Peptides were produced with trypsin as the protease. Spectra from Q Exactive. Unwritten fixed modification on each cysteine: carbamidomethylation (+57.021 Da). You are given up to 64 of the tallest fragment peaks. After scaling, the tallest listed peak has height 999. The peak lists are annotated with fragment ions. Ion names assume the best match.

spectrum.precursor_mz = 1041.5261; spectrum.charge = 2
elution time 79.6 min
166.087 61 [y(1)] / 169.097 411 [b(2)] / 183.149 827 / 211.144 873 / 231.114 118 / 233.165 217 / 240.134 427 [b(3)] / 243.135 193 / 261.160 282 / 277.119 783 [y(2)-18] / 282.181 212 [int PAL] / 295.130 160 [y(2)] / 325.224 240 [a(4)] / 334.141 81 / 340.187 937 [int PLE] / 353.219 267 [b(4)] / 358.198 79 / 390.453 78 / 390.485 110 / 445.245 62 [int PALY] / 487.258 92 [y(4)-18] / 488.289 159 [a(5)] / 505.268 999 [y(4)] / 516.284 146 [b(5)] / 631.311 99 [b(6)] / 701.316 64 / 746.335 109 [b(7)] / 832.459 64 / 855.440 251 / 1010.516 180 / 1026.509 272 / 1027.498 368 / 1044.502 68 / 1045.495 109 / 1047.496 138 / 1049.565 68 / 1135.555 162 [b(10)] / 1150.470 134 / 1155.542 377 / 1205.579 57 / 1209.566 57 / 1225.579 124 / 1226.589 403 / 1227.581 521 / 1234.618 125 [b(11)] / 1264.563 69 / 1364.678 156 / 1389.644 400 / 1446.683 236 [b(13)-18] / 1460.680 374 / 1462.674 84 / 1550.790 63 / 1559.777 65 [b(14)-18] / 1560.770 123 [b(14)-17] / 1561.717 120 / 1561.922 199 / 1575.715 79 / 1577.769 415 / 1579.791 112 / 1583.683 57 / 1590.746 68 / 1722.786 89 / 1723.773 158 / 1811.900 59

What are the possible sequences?
#1 APALYN[Deamidated]DKFNVETLPLEF (very likely)